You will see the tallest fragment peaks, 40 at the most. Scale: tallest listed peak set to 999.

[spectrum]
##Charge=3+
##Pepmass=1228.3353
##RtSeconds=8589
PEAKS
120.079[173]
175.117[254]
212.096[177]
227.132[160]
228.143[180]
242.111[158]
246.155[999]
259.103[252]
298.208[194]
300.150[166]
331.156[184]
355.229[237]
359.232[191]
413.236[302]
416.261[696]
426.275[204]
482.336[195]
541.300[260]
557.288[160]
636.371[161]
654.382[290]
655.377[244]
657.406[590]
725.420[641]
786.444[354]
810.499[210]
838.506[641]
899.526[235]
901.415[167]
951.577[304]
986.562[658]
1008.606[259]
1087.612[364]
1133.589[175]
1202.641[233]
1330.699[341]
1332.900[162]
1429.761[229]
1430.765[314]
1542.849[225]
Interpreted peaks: no assignments
First choice: unknown
Measured neutral mass: 3681.984 Da

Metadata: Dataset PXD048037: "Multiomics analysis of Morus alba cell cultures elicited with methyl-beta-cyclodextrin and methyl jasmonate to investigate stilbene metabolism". The analysed material came from Morus alba. Sample conditions: material: suspension culture cells; extract: total protein, phenol extraction, tryptic digest. Protease used: trypsin. Instrument: 6550 iFunnel Q-TOF LC/MS; fragmentation: CID.